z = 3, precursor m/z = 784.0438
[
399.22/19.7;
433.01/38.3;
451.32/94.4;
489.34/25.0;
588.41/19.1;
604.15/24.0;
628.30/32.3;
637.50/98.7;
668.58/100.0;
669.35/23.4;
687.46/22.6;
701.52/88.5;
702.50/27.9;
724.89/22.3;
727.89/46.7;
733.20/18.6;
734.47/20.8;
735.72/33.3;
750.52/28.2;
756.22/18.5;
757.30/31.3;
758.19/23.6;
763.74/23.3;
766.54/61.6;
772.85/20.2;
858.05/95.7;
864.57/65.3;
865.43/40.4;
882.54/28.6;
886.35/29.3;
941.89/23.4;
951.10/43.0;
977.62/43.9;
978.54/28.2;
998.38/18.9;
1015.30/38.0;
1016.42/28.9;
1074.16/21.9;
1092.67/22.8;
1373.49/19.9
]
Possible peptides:
* [TMTpro]-VALLYLDNEEEENDGHW	99%
Elemental formula: C98[13C]7H153N23[15N]2O36
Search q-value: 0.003
Peptide ends: one end was not made by the enzyme
Fragment matches: 668.58 b9(2+) | 701.52 b4 | 864.57 b5 | 977.62 b6 | 865.43 b5 isotope | 1015.30 y8 | 628.30 y5 | 757.30 y6 | 886.35 y7 | 1016.42 y8 isotope | 978.54 b6 isotope | 702.50 b4 isotope | 489.34 b6(2+) | 604.15 b8(2+) | 1092.67 b7 | 687.46 y11(2+) | 1373.49 y11 | 399.22 y3 | 588.41 b3 | 998.38 y8-17 | 733.20 b10(2+)

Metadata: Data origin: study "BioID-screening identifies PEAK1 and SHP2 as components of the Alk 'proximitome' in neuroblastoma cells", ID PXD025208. Sample: Homo sapiens. Experimental condition: strain: neuroblastoma cell line expressing inducible ALK-BirA*; material: cells; extract: streptavidin pull-down of biotinylated proteins. Proteins were proteolysed with trypsin. Mass spectrometer Orbitrap Fusion Lumos, fragmentation CID. MS2 resolution: low (0.5 m/z tolerance).